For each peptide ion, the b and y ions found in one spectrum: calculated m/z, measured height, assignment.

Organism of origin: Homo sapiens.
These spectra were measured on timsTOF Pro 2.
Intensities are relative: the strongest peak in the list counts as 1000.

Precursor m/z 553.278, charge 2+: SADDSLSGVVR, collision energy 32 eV
-----
717.425:1000 = y7
947.479:718 = y9
517.309:648 = y5
832.452:633 = y8
389.130:471 = b4
373.256:355 = y3
733.300:328 = b8
274.103:290 = b3
630.393:278 = y6
274.187:243 = y2
676.278:228 = b7
476.162:224 = b5
430.277:185 = y4
931.437:182 = b10
1018.516:162 = y10
589.246:143 = b6
-----

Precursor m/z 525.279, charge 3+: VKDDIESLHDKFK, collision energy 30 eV
-----
558.806:1000 = y9^2+
787.446:944 = y6
673.833:916 = y11^2+
502.264:888 = y8^2+
437.743:813 = y7^2+
519.267:776 = b9^2+
616.320:766 = y10^2+
422.276:710 = y3
674.362:682 = y5
714.362:561 = b12^2+
737.880:561 = y12^2+
787.383:486 = b7
1152.553:448 = b10
458.225:355 = b4
1003.521:327 = y8
537.303:262 = y4
874.478:196 = y7
-----

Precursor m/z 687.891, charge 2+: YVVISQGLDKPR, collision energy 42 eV
-----
362.207:1000 = b3
900.490:886 = y8
272.172:659 = y2
515.294:521 = y4
685.399:467 = y6
263.139:455 = b2
400.267:401 = y3
628.378:383 = y5
1112.642:371 = y10
813.458:287 = y7
1013.574:240 = y9
-----

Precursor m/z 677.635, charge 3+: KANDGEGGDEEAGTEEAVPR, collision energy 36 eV
-----
571.320:1000 = y5
336.651:736 = b7^2+
700.362:667 = y6
401.209:660 = y7^2+
487.197:660 = b10^2+
844.343:625 = b9
615.273:611 = b6
801.410:542 = y7
1102.428:486 = b11
371.240:465 = y3
729.316:438 = b8
858.432:424 = y8
973.386:354 = b10
1331.535:354 = b14
672.295:347 = b7
1230.487:312 = b13
272.172:299 = y2
929.469:236 = y9
442.277:208 = y4
1058.511:188 = y10
1173.465:69 = b12
-----

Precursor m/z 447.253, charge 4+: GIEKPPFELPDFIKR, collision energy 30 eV
-----
631.351:1000 = y10^2+
582.824:882 = y9^2+
775.446:846 = y6
300.155:691 = b3
428.250:676 = b4
1261.694:618 = y10
678.393:596 = y5
612.319:493 = b11^2+
888.530:493 = y7
388.227:478 = y6^2+
525.303:471 = b5
416.298:448 = y3
563.366:441 = y4
679.877:412 = y11^2+
1017.573:390 = y8
1164.641:66 = y9
-----